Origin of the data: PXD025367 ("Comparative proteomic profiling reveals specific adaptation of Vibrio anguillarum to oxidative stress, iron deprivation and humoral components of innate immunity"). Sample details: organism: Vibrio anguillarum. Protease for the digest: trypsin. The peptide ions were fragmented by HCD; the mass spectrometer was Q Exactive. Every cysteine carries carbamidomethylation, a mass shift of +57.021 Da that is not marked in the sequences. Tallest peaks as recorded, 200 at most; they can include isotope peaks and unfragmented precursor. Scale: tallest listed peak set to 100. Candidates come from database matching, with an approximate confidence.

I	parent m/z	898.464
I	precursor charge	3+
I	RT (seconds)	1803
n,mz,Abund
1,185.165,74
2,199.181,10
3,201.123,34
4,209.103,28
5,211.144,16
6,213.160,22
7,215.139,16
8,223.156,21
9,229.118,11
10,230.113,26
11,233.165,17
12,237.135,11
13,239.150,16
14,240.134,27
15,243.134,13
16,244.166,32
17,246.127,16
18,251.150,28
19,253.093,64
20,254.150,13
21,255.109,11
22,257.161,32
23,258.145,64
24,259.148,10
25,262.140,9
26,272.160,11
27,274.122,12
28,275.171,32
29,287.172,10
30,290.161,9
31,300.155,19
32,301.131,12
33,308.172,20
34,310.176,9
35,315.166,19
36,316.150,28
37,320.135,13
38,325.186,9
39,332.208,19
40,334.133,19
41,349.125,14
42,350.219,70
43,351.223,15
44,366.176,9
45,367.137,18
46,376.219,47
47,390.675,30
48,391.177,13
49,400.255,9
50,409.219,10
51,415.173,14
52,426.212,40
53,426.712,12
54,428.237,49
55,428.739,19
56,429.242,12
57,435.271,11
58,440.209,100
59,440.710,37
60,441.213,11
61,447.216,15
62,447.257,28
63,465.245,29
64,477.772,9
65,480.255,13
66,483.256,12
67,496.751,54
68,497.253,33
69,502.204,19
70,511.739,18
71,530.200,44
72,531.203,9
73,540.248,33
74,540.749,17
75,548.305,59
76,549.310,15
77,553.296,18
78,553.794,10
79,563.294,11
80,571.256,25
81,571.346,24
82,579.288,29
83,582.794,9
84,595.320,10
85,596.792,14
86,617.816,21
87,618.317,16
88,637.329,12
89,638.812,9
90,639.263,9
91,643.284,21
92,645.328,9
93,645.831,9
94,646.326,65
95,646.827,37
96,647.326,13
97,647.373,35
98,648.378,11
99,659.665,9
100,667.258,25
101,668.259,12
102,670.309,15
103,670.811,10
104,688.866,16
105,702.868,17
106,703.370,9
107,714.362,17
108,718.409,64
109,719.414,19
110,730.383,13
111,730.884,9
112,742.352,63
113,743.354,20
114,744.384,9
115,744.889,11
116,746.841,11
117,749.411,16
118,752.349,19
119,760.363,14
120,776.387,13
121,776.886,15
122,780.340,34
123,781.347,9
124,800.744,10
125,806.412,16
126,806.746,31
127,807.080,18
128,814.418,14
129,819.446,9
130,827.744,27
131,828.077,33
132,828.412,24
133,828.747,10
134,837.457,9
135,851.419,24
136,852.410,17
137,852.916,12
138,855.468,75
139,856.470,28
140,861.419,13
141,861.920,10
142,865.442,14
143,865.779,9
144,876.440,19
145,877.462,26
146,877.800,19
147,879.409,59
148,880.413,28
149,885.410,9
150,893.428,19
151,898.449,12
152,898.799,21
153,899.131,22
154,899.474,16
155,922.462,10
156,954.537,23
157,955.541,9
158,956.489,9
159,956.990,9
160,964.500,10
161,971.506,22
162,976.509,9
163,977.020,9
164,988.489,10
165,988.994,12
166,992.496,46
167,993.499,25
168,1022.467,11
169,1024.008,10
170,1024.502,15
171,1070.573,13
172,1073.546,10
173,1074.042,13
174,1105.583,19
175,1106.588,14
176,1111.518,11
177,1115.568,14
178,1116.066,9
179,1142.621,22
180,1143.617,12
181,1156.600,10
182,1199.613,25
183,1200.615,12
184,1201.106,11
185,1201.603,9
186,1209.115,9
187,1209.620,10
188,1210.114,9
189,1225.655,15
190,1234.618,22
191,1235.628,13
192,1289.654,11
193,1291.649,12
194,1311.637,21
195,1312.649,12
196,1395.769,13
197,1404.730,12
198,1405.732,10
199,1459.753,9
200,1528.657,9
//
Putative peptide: VIHDNYHIIEGLM(+15.99)STVHAVTATQK
Est. probability: 99%
Calculated mass: 2692.3643 Da
Bonds covered: 21 of 23
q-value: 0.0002
Order not shown by the fragments: S14-T15, Q23-K24
Ion assignments: 185.17 is a2, 201.12 is internal TV, 209.10 is internal HA, 213.16 is b2, 215.14 is internal IE-28, 223.16 is internal IH-28, 230.11 is internal TQ, 237.14 is internal VH, 243.13 is internal IE, 251.15 is internal IH, 253.09 is internal HD, 254.15 is internal AVT-18, 257.16 is y2-18, 258.15 is y2-17, 259.15 is y2-17 isotope, 272.16 is internal AVT, 275.17 is y2, 300.16 is internal IEG, 301.13 is internal YH, 308.17 is internal VHA, 332.21 is b3-18, 350.22 is b3, 351.22 is b3 isotope, 366.18 is internal IHD, 367.14 is internal HDN, 376.22 is y3, 409.22 is internal TVHA, 415.17 is internal NYH, 428.24 is y8^2, 428.74 is y8^2 isotope, 429.24 is y4-18, 440.21 is b7^2, 440.71 is b7^2 isotope, 441.21 is b7^2 2nd isotope, 447.26 is y4, 465.25 is b4, 477.77 is y9^2, 496.75 is b8^2, 497.25 is b8^2 isotope, 530.20 is internal HDNY, 531.20 is internal HDNY isotope, 548.31 is y5, 549.31 is y5 isotope, 553.30 is b9^2, 553.79 is b9^2 isotope, 563.29 is y11-17^2, 579.29 is b5, 617.82 is b10^2, 618.32 is b10^2 isotope, 645.33 is y12^2, 645.83 is y12^2 isotope, 646.33 is b11^2, 646.83 is b11^2 isotope, 647.33 is b11^2 2nd isotope, 647.37 is y6, 648.38 is y6 isotope, 702.87 is b12^2, 703.37 is b12^2 isotope, 714.36 is a6, 718.41 is y7, 719.41 is y7 isotope, 730.38 is y14^2, 730.88 is y14^2 isotope, 742.35 is b6, 743.35 is b6 isotope, 776.39 is b13^2, 776.89 is b13^2 isotope, 827.74 is y22^3, 828.08 is y22^3 isotope, 828.41 is y22^3 2nd isotope, 828.75 is y22^3 3rd isotope, 837.46 is y8-18, 851.42 is a7, 855.47 is y8, 856.47 is y8 isotope, 861.42 is b15-18^2, 861.92 is b15-18^2 isotope, 865.44 is y23^3, 865.78 is y23^3 isotope, 879.41 is b7, 880.41 is b7 isotope, 954.54 is y9, 955.54 is y9 isotope, 964.50 is a8, 976.51 is y18^2, 988.49 is b17^2, 988.99 is b17^2 isotope, 992.50 is b8, 993.50 is b8 isotope, 1024.01 is b18^2, 1024.50 is b18^2 isotope, 1073.55 is b19^2, 1074.04 is b19^2 isotope, 1105.58 is b9, 1106.59 is b9 isotope, 1142.62 is y11, 1143.62 is y11 isotope, 1225.66 is y12-64, 1234.62 is b10, 1235.63 is b10 isotope, 1289.65 is y12, 1291.65 is b11, 1395.77 is y14-64, 1404.73 is b12, 1405.73 is b12 isotope, 1459.75 is y14